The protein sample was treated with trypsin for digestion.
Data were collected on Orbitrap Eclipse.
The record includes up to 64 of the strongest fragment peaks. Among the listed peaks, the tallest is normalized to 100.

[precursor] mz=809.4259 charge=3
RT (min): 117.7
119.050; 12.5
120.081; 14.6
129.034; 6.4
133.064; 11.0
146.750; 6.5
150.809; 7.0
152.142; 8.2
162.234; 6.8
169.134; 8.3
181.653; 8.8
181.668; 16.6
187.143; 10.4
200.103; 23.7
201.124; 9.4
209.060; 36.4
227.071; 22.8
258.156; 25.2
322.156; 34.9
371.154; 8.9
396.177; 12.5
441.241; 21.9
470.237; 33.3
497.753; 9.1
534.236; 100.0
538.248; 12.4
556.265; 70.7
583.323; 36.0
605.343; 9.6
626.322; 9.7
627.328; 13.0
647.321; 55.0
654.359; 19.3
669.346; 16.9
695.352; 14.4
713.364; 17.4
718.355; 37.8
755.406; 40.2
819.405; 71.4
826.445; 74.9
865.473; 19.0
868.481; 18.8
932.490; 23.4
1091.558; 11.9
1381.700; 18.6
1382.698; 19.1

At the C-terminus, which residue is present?
Arginine (R).

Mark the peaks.
y2 +M[+15.9949]R 322.156
y4 +PD 534.236
y5 +L 647.321
y6 +A 718.355
y7 +T 819.405
y8 +L 932.490
b2 +AQ 200.103
b7 626.322
b8 +S 713.364
b9 +I 826.445
b14 1381.700
y2-CH4SO 258.156
y4-CH4SO 470.237
y5-CH4SO 583.323
y6-CH4SO 654.359
y7-CH4SO 755.406
b8-H2O 695.352
internal-SI 201.124
internal-PTLED 556.265
internal-PTLEDL 669.346
b14 isotope 1382.698

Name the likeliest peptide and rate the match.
{"AQLGAGQSIPTLEDLLTALPDM[+15.9949]R": "99%"}

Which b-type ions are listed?
b2, b7, b8, b9 and b14.

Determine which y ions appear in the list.
y2, y4, y5, y6, y7 and y8.

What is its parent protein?
Probable glycerophosphodiester phosphodiesterase 2 (glpQ2, O07244), residues 90 to 112.